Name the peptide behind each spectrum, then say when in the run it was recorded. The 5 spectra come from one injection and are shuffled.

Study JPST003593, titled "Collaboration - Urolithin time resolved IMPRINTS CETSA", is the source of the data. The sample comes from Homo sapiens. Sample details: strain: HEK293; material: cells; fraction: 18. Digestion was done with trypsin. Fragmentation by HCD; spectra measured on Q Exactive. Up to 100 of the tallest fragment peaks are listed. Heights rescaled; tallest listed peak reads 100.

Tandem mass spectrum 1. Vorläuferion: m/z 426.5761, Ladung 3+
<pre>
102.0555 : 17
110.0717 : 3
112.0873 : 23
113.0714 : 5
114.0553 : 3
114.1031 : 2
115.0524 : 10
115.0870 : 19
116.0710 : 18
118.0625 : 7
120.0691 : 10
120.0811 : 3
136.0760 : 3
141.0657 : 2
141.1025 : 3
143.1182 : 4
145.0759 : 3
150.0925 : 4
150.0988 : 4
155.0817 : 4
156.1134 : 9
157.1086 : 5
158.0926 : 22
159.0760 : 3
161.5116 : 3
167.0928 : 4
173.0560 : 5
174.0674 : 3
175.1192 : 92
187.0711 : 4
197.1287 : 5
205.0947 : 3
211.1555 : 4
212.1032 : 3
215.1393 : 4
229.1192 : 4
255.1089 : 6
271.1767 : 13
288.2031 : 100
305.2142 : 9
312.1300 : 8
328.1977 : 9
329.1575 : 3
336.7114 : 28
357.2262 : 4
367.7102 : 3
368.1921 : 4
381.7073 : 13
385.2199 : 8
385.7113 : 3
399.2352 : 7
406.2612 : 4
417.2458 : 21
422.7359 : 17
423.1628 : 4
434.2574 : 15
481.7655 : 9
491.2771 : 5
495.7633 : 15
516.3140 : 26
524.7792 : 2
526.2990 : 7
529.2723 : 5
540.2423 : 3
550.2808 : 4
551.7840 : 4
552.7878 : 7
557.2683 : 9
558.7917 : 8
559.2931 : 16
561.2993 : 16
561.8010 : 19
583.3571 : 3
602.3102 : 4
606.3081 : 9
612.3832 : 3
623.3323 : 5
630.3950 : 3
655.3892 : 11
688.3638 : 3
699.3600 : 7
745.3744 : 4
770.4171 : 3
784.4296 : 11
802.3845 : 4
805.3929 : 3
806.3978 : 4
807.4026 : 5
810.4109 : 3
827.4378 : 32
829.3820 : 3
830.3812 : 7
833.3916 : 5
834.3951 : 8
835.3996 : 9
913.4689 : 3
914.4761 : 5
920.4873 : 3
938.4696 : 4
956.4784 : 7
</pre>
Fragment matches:
y1 +R 175.1192
y2 +I 288.2031
y3 +E 417.2458
y4 +V 516.3140
y5 2+ +R 336.7114
y7 2+ +GD 422.7359
b1 +(+304.21)-E 434.2574
b2 +G 491.2771
b3 +D 606.3081
b4 2+ +R 381.7073
b6 2+ +VE 495.7633
y1-H2O 157.1086
y1-NH3 158.0926
y2-NH3 271.1767
y3-H2O 399.2352
y5-NH3 655.3892
y5-NH3 2+ 328.1977
y6-NH3 770.4171
y6-H2O 2+ 385.2199
y6-NH3 2+ 385.7113
y7-NH3 827.4378
b4-NH3 745.3744
a1 406.2612
GD internal 173.0560
VE internal 229.1192
GDR internal 329.1575
E immonium 102.0555
R-NH3 immonium 112.0873
intact tag 305.2142
Plausible peptides:
1. (+304.21)-EGDRVEIR (prob. 0.99)
Eluted at 26.3 min

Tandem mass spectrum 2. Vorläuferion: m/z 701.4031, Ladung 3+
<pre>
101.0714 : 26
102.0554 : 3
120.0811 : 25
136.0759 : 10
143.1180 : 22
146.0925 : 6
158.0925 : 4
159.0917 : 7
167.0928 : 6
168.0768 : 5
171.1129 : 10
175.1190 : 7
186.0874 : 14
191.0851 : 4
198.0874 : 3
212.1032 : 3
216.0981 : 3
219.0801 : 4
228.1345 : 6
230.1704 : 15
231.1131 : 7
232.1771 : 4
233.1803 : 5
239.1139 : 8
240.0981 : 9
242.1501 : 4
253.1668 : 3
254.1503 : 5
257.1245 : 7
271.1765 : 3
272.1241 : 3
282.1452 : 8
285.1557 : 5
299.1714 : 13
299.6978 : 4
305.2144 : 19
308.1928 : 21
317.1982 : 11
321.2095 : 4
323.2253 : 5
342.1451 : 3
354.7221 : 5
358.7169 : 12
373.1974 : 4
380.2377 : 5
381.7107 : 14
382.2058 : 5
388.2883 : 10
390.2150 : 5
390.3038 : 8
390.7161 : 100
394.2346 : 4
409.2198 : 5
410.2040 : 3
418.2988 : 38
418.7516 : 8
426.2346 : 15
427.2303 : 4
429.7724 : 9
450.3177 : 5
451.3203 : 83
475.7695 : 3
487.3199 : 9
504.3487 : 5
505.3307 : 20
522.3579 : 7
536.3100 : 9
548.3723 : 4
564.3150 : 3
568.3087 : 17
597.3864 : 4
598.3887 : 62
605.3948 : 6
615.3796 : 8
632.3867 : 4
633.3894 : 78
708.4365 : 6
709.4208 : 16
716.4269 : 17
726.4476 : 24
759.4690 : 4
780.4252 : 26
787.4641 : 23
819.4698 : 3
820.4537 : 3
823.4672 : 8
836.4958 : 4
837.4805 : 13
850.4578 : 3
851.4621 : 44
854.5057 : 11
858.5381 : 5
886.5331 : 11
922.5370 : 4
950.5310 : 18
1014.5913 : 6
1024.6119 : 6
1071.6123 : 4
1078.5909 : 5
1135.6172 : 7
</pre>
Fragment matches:
y1 +K(+304.21) 451.3203
y2 +F 598.3887
y2 2+ 299.6978
y3 +Q 726.4476
y4 +Q 854.5057
y6 +GL 1024.6119
b1 +(+304.21)-L 418.2988
b2 +S 505.3307
b3 +Q 633.3894
b4 +M(+15.99) 780.4252
b5 +A 851.4621
b6 +V 950.5310
b7 +Q 1078.5909
b8 +G 1135.6172
y3-H2O 708.4365
y3-NH3 709.4208
y4-H2O 836.4958
y4-NH3 837.4805
b2-H2O 487.3199
b3-H2O 615.3796
b4-CH4SO 716.4269
b5-CH4SO 787.4641
b6-CH4SO 886.5331
b7-CH4SO 1014.5913
b8-CH4SO 1071.6123
a1 390.3038
a3 605.3948
a5 823.4672
a6 922.5370
AV-CO internal 143.1180
QG-CO internal 158.0925
AV internal 171.1129
QG internal 186.0874
M(+15.99)A-CO internal 191.0851
SQ-H2O internal 198.0874
SQ internal 216.0981
M(+15.99)A internal 219.0801
VQ internal 228.1345
LQ internal 242.1501
QQ internal 257.1245
VQG internal 285.1557
AVQ internal 299.1714
QGLQ internal 427.2303
Q immonium 101.0714
F immonium 120.0811
intact tag 305.2144
Plausible peptides:
1. (+304.21)-LSQM(+15.99)AVQGLQQFK(+304.21) (prob. 0.99)
Eluted at 54.8 min

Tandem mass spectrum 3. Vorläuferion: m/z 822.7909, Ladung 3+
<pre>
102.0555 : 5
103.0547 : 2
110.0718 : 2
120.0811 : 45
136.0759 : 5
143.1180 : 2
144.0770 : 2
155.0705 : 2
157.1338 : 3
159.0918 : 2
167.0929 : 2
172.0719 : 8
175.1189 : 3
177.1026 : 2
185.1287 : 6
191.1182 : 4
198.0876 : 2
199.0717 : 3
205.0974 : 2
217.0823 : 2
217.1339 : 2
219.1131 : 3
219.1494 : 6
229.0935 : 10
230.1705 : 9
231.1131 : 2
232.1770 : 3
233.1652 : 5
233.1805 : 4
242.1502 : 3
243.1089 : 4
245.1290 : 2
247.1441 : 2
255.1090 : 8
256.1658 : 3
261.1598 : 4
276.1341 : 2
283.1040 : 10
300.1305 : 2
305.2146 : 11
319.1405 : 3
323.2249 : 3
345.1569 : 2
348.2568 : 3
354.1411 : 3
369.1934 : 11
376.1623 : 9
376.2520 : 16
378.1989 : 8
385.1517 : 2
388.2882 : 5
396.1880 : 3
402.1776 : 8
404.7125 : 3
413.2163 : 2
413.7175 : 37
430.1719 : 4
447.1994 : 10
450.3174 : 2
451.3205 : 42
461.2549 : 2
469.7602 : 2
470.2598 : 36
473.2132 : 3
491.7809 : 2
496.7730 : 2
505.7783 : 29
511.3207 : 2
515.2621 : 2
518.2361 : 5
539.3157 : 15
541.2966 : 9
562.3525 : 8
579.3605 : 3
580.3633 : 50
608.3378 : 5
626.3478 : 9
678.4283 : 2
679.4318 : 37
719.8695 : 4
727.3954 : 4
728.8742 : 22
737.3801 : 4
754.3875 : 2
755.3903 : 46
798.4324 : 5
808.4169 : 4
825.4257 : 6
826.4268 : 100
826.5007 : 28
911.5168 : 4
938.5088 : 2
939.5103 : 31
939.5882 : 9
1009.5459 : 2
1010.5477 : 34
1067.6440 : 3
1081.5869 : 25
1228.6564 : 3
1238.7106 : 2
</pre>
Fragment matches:
y1 +K(+304.21) 451.3205
y2 +E 580.3633
y3 +V 679.4318
y4 +F 826.5007
y5 +L 939.5882
y7 +GA 1067.6440
y9 +GN 1238.7106
b1 +(+304.21)-A 376.2520
b2 +Y 539.3157
b3 +S 626.3478
b4 +E 755.3903
b5 +A 826.4268
b6 +L 939.5103
b7 +A 1010.5477
b8 +A 1081.5869
b9 +F 1228.6564
y2-H2O 562.3525
b3-H2O 608.3378
b4-H2O 737.3801
b5-H2O 808.4169
a1 348.2568
a2 511.3207
a4 727.3954
a5 798.4324
a6 911.5168
GN-CO internal 144.0770
AL-CO internal 157.1338
GN internal 172.0719
FG-CO internal 177.1026
AL internal 185.1287
AF-CO internal 191.1182
SE-H2O internal 199.0717
FG internal 205.0974
SE internal 217.0823
AF internal 219.1131
FV-CO internal 219.1494
GNG internal 229.0935
LF-CO internal 233.1652
GAL internal 242.1502
NGA internal 243.1089
FV internal 247.1441
ALA internal 256.1658
LF internal 261.1598
AFG internal 276.1341
GNGA internal 300.1305
FGN internal 319.1405
FGNG internal 376.1623
E immonium 102.0555
F immonium 120.0811
Y immonium 136.0759
intact tag 305.2146
Plausible peptides:
1. (+304.21)-AYSEALAAFGNGALFVEK(+304.21) (prob. 0.99)
Eluted at 71.1 min

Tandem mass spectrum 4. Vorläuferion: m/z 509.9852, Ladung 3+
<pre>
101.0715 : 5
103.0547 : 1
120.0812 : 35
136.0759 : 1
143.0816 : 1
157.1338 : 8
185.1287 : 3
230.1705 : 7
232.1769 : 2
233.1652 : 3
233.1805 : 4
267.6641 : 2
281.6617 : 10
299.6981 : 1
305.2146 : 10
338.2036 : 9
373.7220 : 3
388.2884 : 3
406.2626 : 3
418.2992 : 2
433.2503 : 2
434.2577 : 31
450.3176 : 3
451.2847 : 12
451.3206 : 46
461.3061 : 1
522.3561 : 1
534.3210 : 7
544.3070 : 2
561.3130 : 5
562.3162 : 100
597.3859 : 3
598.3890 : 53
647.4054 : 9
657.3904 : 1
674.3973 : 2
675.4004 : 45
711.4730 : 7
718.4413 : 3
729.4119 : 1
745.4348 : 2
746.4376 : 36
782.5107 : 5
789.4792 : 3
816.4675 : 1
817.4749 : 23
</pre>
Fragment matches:
y1 +K(+304.21) 451.3206
y2 +F 598.3890
y2 2+ 299.6981
y3 +I 711.4730
y4 +A 782.5107
b1 +(+304.21)-E 434.2577
b2 +Q 562.3162
b3 +L 675.4004
b4 +A 746.4376
b5 +A 817.4749
b2-H2O 544.3070
b3-H2O 657.3904
b4-NH3 729.4119
a1 406.2626
a2 534.3210
a3 647.4054
a4 718.4413
a5 789.4792
AA internal 143.0816
LA-CO internal 157.1338
LA internal 185.1287
Q immonium 101.0715
F immonium 120.0812
intact tag 305.2146
Plausible peptides:
1. (+304.21)-EQLAAIFK(+304.21) (prob. 0.99)
Eluted at 57.7 min

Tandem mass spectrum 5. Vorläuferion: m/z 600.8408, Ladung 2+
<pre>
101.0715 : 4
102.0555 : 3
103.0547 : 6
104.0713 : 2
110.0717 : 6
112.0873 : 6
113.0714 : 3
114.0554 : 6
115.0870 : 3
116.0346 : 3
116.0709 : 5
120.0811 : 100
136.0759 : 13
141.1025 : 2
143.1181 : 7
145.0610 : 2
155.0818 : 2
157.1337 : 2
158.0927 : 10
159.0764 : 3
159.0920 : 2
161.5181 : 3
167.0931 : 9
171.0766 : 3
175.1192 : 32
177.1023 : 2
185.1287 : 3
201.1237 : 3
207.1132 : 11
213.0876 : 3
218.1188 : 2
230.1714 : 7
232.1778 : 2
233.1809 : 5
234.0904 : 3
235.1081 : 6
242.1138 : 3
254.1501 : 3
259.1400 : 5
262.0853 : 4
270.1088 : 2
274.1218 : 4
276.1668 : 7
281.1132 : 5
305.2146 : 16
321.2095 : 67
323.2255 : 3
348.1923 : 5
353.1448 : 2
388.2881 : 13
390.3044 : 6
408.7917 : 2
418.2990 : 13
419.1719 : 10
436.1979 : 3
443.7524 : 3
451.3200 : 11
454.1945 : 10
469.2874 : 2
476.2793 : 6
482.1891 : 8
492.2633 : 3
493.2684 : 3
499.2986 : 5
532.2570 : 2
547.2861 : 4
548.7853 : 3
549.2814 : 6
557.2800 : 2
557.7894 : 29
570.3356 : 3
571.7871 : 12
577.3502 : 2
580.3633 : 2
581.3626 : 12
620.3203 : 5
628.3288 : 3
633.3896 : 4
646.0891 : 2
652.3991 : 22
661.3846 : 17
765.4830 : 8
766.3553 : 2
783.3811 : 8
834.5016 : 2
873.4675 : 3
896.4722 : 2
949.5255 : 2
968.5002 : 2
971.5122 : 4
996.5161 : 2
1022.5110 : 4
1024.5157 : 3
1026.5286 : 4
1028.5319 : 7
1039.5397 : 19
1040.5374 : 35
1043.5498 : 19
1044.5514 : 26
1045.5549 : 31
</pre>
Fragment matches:
y1 +R 175.1192
y2 +T 276.1668
y3 +C(+57.02) 436.1979
y4 +L 549.2814
y5 +A 620.3203
y6 +Y 783.3811
b1 +(+304.21)-L 418.2990
b2 +Y 581.3626
b3 +A 652.3991
b4 +L 765.4830
y1-NH3 158.0927
y2-NH3 259.1400
y3-NH3 419.1719
y4-NH3 532.2570
y6-NH3 766.3553
a1 390.3044
YAL internal 348.1923
R-NH3 immonium 112.0873
Y immonium 136.0759
intact tag 305.2146
Plausible peptides:
1. (+304.21)-LYALC(+57.02)TR (prob. 0.99)
Eluted at 45.1 min